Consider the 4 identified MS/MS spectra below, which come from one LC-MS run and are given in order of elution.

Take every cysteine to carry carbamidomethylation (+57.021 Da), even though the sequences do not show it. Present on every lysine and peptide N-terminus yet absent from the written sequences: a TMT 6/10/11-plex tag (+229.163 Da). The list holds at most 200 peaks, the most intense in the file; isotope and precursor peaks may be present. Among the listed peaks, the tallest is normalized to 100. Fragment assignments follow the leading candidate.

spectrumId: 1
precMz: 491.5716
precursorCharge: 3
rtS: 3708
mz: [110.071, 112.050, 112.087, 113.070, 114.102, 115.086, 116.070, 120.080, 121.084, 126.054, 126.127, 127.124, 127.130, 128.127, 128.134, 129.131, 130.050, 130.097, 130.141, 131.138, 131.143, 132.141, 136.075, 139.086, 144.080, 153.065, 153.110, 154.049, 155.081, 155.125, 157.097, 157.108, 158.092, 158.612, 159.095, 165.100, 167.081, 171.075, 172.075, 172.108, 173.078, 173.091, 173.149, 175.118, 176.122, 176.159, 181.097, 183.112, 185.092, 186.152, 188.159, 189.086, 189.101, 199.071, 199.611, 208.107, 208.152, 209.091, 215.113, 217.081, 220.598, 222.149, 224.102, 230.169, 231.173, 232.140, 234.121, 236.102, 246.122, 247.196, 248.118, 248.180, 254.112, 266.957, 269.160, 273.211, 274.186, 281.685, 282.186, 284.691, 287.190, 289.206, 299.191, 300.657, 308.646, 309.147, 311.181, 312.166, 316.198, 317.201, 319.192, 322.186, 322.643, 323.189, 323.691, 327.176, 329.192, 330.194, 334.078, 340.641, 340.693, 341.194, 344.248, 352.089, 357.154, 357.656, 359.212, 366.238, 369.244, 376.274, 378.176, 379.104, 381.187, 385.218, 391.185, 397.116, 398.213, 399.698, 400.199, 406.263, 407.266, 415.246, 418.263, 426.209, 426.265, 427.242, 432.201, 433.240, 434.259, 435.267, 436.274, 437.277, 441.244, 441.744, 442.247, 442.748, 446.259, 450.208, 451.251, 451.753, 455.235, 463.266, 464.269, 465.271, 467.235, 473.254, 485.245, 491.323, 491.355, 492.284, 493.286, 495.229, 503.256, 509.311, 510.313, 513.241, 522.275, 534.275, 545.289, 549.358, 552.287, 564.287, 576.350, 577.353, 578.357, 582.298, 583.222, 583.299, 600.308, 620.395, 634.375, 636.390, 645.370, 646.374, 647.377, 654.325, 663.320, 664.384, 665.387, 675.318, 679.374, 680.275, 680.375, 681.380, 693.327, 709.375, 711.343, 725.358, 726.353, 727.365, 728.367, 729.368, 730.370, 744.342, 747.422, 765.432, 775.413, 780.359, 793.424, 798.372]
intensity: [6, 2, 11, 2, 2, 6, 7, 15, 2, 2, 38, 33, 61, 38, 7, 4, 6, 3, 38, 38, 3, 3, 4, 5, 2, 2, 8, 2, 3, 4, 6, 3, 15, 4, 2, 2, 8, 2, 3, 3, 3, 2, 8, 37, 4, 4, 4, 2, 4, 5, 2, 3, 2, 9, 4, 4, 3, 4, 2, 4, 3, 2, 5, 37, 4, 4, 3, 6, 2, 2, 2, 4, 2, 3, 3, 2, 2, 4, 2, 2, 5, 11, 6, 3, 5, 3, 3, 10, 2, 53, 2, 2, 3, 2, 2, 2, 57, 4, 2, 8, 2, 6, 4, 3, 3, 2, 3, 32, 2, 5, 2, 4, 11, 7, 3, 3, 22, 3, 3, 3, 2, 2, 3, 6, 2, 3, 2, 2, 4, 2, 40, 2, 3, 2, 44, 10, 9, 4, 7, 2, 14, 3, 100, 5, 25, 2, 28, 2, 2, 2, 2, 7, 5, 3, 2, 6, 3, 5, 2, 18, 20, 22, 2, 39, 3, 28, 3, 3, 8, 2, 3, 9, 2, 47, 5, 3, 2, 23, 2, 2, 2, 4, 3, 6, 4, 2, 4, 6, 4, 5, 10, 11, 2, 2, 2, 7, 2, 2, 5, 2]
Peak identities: 112.087 -> imm(R-NH3); 120.080 -> imm(F); 121.084 -> imm(F) 13C; 126.127 -> reporter; 127.124 -> reporter; 127.130 -> reporter; 128.127 -> reporter; 128.134 -> reporter; 129.131 -> reporter; 130.141 -> reporter; 131.138 -> reporter; 131.143 -> reporter; 132.141 -> reporter 13C; 155.081 -> internal-PG; 157.097 -> internal-PS-CO; 157.108 -> y1-H2O; 158.092 -> y1-NH3; 159.095 -> y1-NH3 13C; 165.100 -> y3^2; 167.081 -> internal-PS-H2O; 175.118 -> y1; 176.122 -> y1 13C; 185.092 -> internal-PS; 189.086 -> internal-SE-CO; 199.071 -> internal-SE-H2O; 199.611 -> y4-H3PO4^2; 215.113 -> y2-NH3; 217.081 -> internal-SE; 230.169 -> whole tag; 231.173 -> whole tag 13C; 232.140 -> y2; 289.206 -> a1; 311.181 -> y3-H2O; 312.166 -> y3-NH3; 317.201 -> b1; 329.192 -> y3; 330.194 -> y3 13C; 334.078 -> internal-PSS(ph)-H2O; 340.641 -> y6^2; 352.089 -> internal-PSS(ph); 398.213 -> y4-H3PO4; 436.274 -> a2; 437.277 -> a2 13C; 446.259 -> b2-H2O; 464.269 -> b2; 465.271 -> b2 13C; 485.245 -> y5-H3PO4; 549.358 -> a3; 577.353 -> b3; 578.357 -> b3 13C; 582.298 -> y6-H3PO4; 583.222 -> y5; 583.299 -> y6-H3PO4 13C; 636.390 -> a4; 646.374 -> b4-H2O; 647.377 -> b4-H2O 13C; 664.384 -> b4; 665.387 -> b4 13C; 680.275 -> y6; 711.343 -> y7-H3PO4; 765.432 -> a5; 775.413 -> b5-H2O; 793.424 -> b5; 798.372 -> y8-H3PO4
Call: SFLSEPSS(ph)PGR [98%]

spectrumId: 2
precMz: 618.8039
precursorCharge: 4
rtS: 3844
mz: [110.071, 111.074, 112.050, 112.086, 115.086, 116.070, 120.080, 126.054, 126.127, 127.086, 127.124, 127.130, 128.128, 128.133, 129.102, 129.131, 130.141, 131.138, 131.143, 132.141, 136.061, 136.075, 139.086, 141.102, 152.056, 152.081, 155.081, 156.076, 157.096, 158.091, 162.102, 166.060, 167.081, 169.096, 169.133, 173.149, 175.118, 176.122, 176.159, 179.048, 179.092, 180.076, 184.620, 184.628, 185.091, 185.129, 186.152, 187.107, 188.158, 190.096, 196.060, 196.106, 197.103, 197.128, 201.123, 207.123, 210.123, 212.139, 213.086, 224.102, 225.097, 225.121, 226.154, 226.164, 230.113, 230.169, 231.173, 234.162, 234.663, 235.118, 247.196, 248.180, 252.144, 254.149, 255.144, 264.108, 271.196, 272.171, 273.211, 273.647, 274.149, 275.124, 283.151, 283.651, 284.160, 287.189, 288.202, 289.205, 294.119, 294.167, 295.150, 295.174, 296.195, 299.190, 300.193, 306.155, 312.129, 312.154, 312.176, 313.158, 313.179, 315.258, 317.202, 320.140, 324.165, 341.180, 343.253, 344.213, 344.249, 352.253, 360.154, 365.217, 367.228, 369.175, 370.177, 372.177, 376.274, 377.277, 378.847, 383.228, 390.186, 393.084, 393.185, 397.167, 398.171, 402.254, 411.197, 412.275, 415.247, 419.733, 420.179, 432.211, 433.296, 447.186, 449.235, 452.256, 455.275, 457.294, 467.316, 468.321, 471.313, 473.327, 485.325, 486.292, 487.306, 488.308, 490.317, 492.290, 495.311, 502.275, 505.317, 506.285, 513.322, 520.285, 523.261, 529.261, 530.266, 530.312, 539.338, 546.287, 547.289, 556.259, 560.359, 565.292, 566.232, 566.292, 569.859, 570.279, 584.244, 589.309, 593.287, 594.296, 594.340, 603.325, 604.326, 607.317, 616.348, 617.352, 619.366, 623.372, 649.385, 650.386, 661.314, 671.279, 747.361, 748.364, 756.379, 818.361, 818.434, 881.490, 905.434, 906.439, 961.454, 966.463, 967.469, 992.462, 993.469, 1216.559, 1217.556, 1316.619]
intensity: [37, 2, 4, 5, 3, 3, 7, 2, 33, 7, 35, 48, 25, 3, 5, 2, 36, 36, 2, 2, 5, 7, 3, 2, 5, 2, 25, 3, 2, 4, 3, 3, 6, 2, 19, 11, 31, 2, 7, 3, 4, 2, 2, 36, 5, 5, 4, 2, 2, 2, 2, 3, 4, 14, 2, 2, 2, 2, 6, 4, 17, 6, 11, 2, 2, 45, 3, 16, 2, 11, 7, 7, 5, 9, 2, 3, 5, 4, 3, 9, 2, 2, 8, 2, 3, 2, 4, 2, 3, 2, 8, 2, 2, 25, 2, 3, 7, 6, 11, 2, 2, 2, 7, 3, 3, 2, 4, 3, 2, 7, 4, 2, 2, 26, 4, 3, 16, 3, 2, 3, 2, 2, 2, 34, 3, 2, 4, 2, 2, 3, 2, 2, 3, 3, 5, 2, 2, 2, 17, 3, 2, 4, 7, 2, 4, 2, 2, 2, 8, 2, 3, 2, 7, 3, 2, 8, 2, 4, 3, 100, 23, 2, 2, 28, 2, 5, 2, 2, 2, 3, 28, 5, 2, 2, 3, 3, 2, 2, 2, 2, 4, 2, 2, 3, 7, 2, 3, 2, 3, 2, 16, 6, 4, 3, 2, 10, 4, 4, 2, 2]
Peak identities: 110.071 -> imm(H); 111.074 -> imm(H) 13C; 112.086 -> imm(R-NH3); 120.080 -> imm(F); 126.127 -> reporter; 127.086 -> internal-PG-CO; 127.124 -> reporter; 127.130 -> reporter; 128.128 -> reporter; 128.133 -> reporter; 129.102 -> internal-GV-CO; 129.131 -> reporter; 130.141 -> reporter; 131.138 -> reporter; 131.143 -> reporter; 132.141 -> reporter 13C; 155.081 -> internal-PG; 157.096 -> internal-GV; 158.091 -> y1-NH3; 167.081 -> internal-SP-H2O; 169.096 -> internal-VS-H2O; 169.133 -> internal-PV-CO; 175.118 -> y1; 176.122 -> y1 13C; 185.091 -> internal-SP; 187.107 -> internal-VS; 197.103 -> internal-SH-CO; 197.128 -> internal-PV; 207.123 -> internal-PH-CO; 213.086 -> internal-DP; 225.097 -> internal-SH; 225.121 -> y3^2; 230.169 -> whole tag; 231.173 -> whole tag 13C; 235.118 -> internal-PH; 254.149 -> internal-VPG; 273.647 -> y4^2; 274.149 -> y4^2 13C; 275.124 -> internal-HH; 294.119 -> internal-SHS-H2O; 294.167 -> y2-H2O; 295.150 -> y2-NH3; 296.195 -> internal-PVV; 306.155 -> internal-VSH-H2O; 312.129 -> internal-SHS; 312.154 -> internal-VDP; 312.176 -> y2; 313.158 -> internal-VDP 13C; 313.179 -> y2 13C; 324.165 -> internal-VSH; 360.154 -> internal-PFD; 369.175 -> a1; 370.177 -> a1 13C; 372.177 -> internal-PHH; 383.228 -> internal-PVVS; 397.167 -> b1; 398.171 -> b1 13C; 411.197 -> internal-VSHS; 432.211 -> y3-NH3; 447.186 -> internal-SPFD; 449.235 -> y3; 495.311 -> b3-H3PO4; 520.285 -> internal-PVVSH; 529.261 -> y4-NH3; 530.266 -> y4-NH3 13C; 546.287 -> y4; 547.289 -> y4 13C; 556.259 -> y9-H2O^2; 565.292 -> a3; 566.292 -> a3 13C; 593.287 -> b3; 594.296 -> b3 13C; 607.317 -> internal-PVVSHS; 649.385 -> b5-H3PO4; 650.386 -> b5-H3PO4 13C; 661.314 -> y5; 747.361 -> b5; 748.364 -> b5 13C; 756.379 -> y13^2; 905.434 -> y7; 906.439 -> y7 13C; 961.454 -> b7; 992.462 -> y8; 993.469 -> y8 13C; 1216.559 -> y10; 1217.556 -> y10 13C
Call: S(ph)PVPGVDPVVSHSPFDPHHR [99%]

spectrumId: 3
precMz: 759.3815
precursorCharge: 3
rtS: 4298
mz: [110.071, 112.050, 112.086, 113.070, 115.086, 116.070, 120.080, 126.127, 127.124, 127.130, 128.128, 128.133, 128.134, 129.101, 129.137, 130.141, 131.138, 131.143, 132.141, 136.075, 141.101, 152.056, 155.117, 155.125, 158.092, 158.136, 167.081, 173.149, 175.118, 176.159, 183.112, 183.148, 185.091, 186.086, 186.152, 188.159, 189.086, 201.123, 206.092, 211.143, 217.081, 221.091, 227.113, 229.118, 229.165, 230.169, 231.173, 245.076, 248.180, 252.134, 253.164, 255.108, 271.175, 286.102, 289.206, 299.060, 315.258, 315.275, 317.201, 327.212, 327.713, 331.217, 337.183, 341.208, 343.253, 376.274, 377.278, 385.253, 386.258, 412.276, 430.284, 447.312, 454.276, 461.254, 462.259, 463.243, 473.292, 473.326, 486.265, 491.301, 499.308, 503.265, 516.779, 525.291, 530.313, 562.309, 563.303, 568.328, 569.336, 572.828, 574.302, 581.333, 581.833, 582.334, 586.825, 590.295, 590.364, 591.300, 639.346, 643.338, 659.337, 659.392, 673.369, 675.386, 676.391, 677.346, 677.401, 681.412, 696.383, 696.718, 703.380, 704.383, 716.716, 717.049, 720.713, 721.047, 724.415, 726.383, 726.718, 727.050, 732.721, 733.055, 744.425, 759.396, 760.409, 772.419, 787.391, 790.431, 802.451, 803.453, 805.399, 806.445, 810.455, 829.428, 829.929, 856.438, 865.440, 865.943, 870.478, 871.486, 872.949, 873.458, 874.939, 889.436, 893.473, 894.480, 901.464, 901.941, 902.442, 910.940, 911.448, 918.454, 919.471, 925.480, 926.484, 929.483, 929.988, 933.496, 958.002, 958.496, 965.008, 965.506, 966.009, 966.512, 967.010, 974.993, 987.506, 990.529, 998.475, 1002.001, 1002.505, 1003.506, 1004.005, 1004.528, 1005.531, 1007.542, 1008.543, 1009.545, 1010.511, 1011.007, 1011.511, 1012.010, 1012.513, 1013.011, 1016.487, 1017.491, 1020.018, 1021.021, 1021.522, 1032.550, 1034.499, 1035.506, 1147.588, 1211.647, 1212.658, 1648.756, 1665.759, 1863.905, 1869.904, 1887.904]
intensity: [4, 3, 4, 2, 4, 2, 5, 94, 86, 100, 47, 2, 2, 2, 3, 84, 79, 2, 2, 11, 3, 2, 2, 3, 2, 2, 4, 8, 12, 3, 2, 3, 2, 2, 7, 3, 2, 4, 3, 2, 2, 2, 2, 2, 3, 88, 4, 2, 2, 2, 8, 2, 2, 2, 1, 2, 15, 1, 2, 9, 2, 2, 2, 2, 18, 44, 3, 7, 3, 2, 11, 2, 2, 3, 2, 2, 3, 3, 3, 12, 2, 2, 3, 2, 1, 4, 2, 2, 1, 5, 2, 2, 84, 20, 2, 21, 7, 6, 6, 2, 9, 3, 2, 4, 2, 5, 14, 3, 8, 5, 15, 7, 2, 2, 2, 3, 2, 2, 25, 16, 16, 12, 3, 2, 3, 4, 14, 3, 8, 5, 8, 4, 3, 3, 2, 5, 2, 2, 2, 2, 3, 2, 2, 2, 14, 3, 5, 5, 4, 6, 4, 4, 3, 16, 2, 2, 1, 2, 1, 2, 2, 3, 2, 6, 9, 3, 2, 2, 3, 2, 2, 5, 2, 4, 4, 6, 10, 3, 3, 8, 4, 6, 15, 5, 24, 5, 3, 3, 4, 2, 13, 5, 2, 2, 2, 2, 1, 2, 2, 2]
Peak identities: 112.086 -> imm(R-NH3); 126.127 -> reporter; 127.124 -> reporter; 127.130 -> reporter; 128.128 -> reporter; 128.133 -> reporter; 128.134 -> reporter; 129.137 -> reporter; 130.141 -> reporter; 131.138 -> reporter; 131.143 -> reporter; 132.141 -> reporter 13C; 230.169 -> whole tag; 231.173 -> whole tag 13C; 315.258 -> a1; 343.253 -> b1; 376.274 -> y1; 377.278 -> y1 13C; 412.276 -> b2-H2O; 430.284 -> b2; 473.292 -> y2-H2O; 486.265 -> internal-LRSE; 491.301 -> y2; 516.779 -> y7-NH3^2; 525.291 -> y7^2; 572.828 -> y8-H2O^2; 581.833 -> y8^2; 582.334 -> y8^2 13C; 590.364 -> y3; 639.346 -> y9^2; 643.338 -> b9-H3PO4^2; 659.337 -> b4-H3PO4; 659.392 -> y4-H2O; 677.401 -> y4; 726.718 -> p-H3PO4^3; 727.050 -> p-H3PO4^3 13C; 772.419 -> b5-H3PO4; 806.445 -> y5; 874.939 -> y13-H3PO4^2; 893.473 -> y6; 894.480 -> y6 13C; 901.464 -> b6-H3PO4; 901.941 -> b14-H3PO4^2; 902.442 -> b14-H3PO4^2 13C; 918.454 -> y14-H3PO4^2; 1016.487 -> b7-H3PO4; 1017.491 -> b7-H3PO4 13C; 1032.550 -> y7-NH3
Call: LSCS(ph)LEDLRSESVDK [90%]; alternatively LSCSLEDLRS(ph)ESVDK [10%]
Too few site-determining ions to place the modification firmly.

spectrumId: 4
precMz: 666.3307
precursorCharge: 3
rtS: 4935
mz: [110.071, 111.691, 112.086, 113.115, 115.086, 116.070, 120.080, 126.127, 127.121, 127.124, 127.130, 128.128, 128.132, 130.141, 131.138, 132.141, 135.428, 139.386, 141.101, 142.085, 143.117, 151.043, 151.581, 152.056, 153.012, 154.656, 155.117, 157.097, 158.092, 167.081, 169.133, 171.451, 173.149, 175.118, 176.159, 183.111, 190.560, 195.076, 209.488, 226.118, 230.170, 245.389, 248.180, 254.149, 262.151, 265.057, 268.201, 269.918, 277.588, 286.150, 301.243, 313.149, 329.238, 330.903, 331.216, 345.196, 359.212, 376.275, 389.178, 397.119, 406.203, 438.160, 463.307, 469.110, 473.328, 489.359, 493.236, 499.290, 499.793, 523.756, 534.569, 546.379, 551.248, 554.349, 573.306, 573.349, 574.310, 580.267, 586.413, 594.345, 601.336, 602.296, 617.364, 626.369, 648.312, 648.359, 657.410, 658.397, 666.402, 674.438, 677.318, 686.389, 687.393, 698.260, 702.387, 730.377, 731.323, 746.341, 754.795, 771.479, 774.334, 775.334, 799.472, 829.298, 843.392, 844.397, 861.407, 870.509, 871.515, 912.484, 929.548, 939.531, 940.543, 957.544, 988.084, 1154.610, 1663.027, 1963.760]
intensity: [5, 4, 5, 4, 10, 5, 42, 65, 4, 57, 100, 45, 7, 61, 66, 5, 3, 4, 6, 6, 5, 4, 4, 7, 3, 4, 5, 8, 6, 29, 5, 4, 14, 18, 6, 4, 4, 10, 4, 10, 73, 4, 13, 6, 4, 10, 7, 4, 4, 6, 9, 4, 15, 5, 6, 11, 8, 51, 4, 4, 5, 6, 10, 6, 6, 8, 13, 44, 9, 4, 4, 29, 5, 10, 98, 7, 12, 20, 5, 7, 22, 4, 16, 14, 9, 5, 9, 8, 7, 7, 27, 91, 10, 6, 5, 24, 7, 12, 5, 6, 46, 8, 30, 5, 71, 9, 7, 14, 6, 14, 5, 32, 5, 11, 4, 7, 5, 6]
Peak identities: 112.086 -> imm(R-NH3); 126.127 -> reporter; 127.121 -> reporter; 127.124 -> reporter; 127.130 -> reporter; 128.128 -> reporter; 128.132 -> reporter; 130.141 -> reporter; 131.138 -> reporter; 132.141 -> reporter 13C; 158.092 -> y1-NH3; 175.118 -> y1; 230.170 -> whole tag; 262.151 -> y2; 345.196 -> b1; 389.178 -> y4-NH3; 406.203 -> y4; 493.236 -> y5; 573.306 -> b3; 574.310 -> b3 13C; 580.267 -> y6; 658.397 -> a4; 677.318 -> y7; 686.389 -> b4; 687.393 -> b4 13C; 746.341 -> y8-H3PO4; 771.479 -> a5; 799.472 -> b5; 843.392 -> y9-H3PO4; 844.397 -> y9-H3PO4 13C; 870.509 -> b6; 871.515 -> b6 13C; 929.548 -> a7; 939.531 -> b7-H2O; 957.544 -> b7
Call: DLDLLASVPS(ph)PSSSGSR [98%]

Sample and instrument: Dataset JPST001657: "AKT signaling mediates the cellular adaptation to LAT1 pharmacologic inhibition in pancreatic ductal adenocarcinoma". Sample source (organism): Homo sapiens. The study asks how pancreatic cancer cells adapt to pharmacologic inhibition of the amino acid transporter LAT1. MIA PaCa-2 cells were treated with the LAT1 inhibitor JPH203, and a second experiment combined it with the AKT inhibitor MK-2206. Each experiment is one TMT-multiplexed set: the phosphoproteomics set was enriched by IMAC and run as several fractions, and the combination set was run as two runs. The peptides result from digestion with trypsin. Recorded on Q Exactive.